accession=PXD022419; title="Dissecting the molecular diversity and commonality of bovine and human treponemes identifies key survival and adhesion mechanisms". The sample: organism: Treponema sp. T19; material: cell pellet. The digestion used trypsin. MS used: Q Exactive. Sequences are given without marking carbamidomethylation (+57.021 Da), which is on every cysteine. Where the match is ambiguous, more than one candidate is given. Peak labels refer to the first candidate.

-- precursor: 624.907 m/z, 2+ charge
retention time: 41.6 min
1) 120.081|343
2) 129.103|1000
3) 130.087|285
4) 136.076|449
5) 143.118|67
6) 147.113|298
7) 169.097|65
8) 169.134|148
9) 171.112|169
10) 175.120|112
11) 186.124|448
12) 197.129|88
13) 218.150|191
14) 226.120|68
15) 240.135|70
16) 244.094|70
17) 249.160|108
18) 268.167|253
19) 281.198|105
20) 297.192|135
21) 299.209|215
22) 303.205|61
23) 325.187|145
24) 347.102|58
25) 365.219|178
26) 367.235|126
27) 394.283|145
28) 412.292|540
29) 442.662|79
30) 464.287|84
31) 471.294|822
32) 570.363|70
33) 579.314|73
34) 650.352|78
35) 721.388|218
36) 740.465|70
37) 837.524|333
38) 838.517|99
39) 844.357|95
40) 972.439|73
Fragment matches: 147.113 y(1) +K; 303.205 y(3) +GV; 471.294 y(5) +PA; 570.363 y(6) +V; 740.465 y(8) +VA; 837.524 y(9) +P; 171.112 b(2) +IG; 299.209 b(3) +K; 412.292 b(4) +L; 129.103 y(1)-H2O; 130.087 y(1)-NH3; 281.198 b(3)-H2O; 394.283 b(4)-H2O; 143.118 a(2); 226.120 PAG internal; 268.167 PVA internal; 325.187 VPAG internal; 367.235 PVAV internal; 464.287 PVAVP internal
Peptide call: IGKLPVAVPAGVK
Chance of being right: 0.99
Formula: C59H105N15O14
Intensity explained: 60%
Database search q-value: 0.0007
Source protein: Large ribosomal subunit protein uL6 (rplF, A0AA87NUQ8)
Location: 4-16
Residues whose order the peaks leave open: I1-G2, V6-A7, P9-A10, G11-V12